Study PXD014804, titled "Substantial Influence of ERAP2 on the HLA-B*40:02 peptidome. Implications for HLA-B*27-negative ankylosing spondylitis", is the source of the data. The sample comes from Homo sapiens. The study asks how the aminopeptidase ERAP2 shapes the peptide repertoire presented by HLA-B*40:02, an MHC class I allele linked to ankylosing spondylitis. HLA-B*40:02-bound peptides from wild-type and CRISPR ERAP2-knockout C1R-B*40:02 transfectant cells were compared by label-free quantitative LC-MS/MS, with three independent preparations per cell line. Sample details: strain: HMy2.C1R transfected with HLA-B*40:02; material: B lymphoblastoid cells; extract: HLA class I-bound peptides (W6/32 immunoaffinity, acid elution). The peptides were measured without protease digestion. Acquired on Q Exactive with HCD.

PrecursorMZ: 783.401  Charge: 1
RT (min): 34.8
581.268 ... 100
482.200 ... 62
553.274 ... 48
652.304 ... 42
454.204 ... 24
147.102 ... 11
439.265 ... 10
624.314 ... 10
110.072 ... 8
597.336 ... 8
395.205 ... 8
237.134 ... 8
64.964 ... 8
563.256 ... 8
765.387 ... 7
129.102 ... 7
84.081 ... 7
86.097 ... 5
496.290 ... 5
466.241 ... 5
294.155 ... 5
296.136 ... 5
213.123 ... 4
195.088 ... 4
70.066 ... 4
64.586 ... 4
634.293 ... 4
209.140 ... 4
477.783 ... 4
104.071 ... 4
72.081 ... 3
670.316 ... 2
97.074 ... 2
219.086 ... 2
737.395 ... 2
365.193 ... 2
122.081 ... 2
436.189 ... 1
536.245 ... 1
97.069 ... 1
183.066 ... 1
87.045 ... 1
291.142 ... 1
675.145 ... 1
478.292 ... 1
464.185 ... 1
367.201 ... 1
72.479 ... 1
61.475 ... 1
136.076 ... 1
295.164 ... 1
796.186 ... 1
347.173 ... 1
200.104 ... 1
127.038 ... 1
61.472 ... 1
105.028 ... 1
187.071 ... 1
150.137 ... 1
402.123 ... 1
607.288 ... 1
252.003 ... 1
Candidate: GETGHVAI
Reliability: 99%
PTMs: none
Elemental formula: C33H54N10O12
Calculated monoisotopic mass: 782.3923 Da
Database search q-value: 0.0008
Source protein: CCHC-type zinc finger nucleic acid binding protein (CNBP, P62633)
Measured neutral mass: 782.394 Da
Order not shown by the fragments: G1-E2
Assignments: imm(V) at 72.081, imm(L/I) at 86.097, imm(H) at 110.072, b2 at 187.071, internal-GH at 195.088, internal-HV-CO at 209.140, internal-HV at 237.134, internal-GHV at 294.155, internal-TGH at 296.136, internal-GHVA at 365.193, internal-TGHV at 395.205, y4 at 439.265, a5 at 454.204, b5-H2O at 464.185, b5 at 482.200, y5 at 496.290, a6 at 553.274, b6-H2O at 563.256, b6 at 581.268, y6 at 597.336, a7 at 624.314, b7-H2O at 634.293, b7 at 652.304, precursor-H2O at 765.387